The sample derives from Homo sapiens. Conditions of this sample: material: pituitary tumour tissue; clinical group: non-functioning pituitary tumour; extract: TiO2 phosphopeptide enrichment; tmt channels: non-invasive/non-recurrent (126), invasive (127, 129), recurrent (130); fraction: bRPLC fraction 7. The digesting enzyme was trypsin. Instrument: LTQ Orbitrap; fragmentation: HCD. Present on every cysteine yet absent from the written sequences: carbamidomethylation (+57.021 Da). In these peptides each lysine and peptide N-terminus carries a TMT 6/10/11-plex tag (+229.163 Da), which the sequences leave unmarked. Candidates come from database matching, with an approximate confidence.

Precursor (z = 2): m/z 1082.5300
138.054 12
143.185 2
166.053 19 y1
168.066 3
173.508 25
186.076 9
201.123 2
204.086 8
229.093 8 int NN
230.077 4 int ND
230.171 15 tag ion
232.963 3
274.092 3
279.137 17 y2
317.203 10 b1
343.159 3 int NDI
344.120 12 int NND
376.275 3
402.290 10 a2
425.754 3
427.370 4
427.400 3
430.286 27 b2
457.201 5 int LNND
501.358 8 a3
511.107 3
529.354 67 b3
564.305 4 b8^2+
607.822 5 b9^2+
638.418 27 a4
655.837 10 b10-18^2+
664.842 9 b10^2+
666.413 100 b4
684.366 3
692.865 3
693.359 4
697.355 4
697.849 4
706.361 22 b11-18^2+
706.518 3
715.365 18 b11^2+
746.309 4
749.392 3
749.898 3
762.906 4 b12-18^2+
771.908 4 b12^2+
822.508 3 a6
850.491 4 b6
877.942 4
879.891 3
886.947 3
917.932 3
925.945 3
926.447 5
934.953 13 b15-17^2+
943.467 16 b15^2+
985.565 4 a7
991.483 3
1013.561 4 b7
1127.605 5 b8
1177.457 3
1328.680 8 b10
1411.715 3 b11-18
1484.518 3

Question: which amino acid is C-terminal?
It is methionine (M).

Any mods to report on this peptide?
Yes, specifically oxidation on M17.

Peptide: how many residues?
Peptide length = 17 residues.

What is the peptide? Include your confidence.
SIVHPSYNSNTLNNDIM[+15.9949] (prob. 0.99)

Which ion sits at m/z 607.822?
m/z 607.822: b9^2+, the first 9 residues (SIVHPSYNS), charge 2+.

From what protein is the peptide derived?
Serine protease 1 (PRSS1, P00760, Bos taurus), residues 93 to 109.